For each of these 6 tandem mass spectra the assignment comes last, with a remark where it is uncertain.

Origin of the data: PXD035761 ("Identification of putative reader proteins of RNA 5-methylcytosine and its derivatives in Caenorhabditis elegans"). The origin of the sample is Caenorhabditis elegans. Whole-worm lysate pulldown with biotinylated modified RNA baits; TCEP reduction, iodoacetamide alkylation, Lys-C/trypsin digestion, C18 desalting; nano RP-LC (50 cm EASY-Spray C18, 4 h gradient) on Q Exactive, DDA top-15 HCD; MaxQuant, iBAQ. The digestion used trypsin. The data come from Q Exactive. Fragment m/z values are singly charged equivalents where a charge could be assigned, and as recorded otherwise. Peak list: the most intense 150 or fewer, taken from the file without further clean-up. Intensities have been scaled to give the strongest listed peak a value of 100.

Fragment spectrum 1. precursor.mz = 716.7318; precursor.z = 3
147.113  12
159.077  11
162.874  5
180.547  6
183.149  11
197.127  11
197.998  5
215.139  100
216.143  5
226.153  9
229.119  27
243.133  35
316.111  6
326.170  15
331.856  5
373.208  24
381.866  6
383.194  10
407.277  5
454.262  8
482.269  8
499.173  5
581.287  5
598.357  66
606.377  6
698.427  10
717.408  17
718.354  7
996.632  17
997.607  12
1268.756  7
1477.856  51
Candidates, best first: {"EIIDAEPIDGVSIVVPKPEK": 0.90}
Ion assignments: 147.113: y1; 373.208: y3; 598.357: y5; 1477.856: y14; 243.133: b2; 215.139: a2; 197.127: internal VP; 229.119: internal ID; 326.170: internal PID; 383.194: internal PIDG; 216.143: a2 M+1

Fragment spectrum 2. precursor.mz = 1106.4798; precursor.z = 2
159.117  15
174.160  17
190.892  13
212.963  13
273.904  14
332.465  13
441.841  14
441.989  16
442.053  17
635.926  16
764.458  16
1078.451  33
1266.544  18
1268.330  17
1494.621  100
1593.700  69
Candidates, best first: {"FDEGAVVNNSTSGGGWQSEDR": 0.60}
Ion assignments: 1078.451: y10; 1266.544: y12; 1494.621: y14; 1593.700: y15

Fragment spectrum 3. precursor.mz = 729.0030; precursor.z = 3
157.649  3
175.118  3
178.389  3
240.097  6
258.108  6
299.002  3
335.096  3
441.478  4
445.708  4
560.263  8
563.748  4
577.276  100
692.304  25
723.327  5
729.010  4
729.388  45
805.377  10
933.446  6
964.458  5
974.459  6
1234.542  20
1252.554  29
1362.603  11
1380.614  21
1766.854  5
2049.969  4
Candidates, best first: {"EQLERHDTGADQIDPSSMR": 0.90}
Ion assignments: 175.118: y1; 577.276: y5; 692.304: y6; 805.377: y7; 933.446: y8; 560.263: y10²⁺; 964.458: y17²⁺; 258.108: b2; 1252.554: b11; 1380.614: b12; 240.097: b2-H2O; 445.708: b7-H2O²⁺; 1234.542: b11-H2O; 1362.603: b12-H2O; 723.327: p-NH3³⁺

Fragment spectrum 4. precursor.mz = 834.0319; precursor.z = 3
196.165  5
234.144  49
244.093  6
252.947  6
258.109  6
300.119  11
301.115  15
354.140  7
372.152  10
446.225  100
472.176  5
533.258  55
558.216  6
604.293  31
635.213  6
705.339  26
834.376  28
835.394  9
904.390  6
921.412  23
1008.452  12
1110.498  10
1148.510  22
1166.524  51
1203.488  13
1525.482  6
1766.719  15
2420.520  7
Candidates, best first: {"GAGDAADSSATTESLGTSSETASPDSK": 0.90}
Ion assignments: 234.144: y2; 446.225: y4; 533.258: y5; 604.293: y6; 705.339: y7; 921.412: y9; 1008.452: y10; 1166.524: y12; 301.115: b4; 372.152: b5; 558.216: b7; 904.390: y9-NH3; 1148.510: y12-H2O; 354.140: b5-H2O; 1203.488: b14-H2O; 244.093: internal AGD; 258.109: internal DAA; 300.119: internal SPD

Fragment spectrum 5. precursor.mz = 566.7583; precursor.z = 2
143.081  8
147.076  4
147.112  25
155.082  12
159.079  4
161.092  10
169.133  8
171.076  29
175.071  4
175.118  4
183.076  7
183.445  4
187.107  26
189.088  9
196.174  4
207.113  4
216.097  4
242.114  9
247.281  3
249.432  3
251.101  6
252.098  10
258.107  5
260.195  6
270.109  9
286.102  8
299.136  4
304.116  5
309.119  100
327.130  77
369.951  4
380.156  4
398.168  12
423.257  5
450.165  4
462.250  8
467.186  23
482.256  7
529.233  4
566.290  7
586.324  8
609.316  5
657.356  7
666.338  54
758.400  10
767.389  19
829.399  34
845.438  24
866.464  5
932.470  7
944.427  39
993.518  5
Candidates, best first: {"STDYGFGVMR": 0.99}
Ion assignments: 175.118: y1; 462.250: y4; 609.316: y5; 666.338: y6; 829.399: y7; 944.427: y8; 189.088: b2; 304.116: b3; 171.076: b2-H2O; 286.102: b3-H2O; 161.092: a2

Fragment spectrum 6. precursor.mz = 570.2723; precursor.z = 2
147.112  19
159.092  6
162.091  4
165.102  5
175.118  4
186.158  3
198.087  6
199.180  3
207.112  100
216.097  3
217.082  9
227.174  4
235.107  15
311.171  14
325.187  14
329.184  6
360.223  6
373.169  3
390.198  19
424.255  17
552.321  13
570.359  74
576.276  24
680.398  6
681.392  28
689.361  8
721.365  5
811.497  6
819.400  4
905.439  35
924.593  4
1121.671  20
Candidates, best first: {"SFSEIWNEK": 0.99}
Ion assignments: 147.112: y1; 390.198: y3; 576.276: y4; 689.361: y5; 905.439: y7; 235.107: b2; 373.169: y3-NH3; 207.112: a2; 217.082: internal SE; 159.092: imm(W)